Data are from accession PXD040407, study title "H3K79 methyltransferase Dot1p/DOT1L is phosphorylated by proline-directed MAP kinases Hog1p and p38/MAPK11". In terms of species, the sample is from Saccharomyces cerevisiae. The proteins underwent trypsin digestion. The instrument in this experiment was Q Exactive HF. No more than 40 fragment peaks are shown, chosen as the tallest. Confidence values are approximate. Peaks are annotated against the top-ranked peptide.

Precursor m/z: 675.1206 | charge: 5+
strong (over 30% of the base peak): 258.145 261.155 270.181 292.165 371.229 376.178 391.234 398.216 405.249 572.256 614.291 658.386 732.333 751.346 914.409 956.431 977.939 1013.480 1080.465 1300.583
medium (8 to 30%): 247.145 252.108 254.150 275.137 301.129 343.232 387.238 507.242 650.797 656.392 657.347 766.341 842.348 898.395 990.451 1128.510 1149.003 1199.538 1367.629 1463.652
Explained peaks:
261.155  y(2)
398.216  y(3)
614.291  y(5)
751.346  y(6)
376.178  y(6)(2+)
914.409  y(7)
1013.480  y(8)
507.242  y(8)(2+)
1128.510  y(9)
1199.538  y(10)
1300.583  y(11)
650.797  y(11)(2+)
1463.652  y(12)
732.333  y(12)(2+)
572.256  y(15)(3+)
1080.465  y(20)(2+)
1149.003  y(21)(2+)
766.341  y(21)(3+)
292.165  b(2)
405.249  b(3)
275.137  b(2)-NH3
387.238  b(3)-H2O
252.108  HN internal
258.145  TGV internal
270.181  GVI internal
301.129  YH internal
343.232  KLT internal
371.229  LTGV internal
Best match: YKLTGVIYHHGVSSDGGHYTADVYHSEHNK - 0.99
Mass error: -2.6 ppm
Cleavages seen: 15 of 29
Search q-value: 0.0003
Protein: Ubiquitin carboxyl-terminal hydrolase 3 (UBP3, Q01477)
Protein positions: 844-873
Taxon: Saccharomyces cerevisiae
Measured neutral mass: 3370.567 Da
Order taken from the database: Y1-K2, T4-H9, G11-D15, G16-H18, S26-E27, N29-K30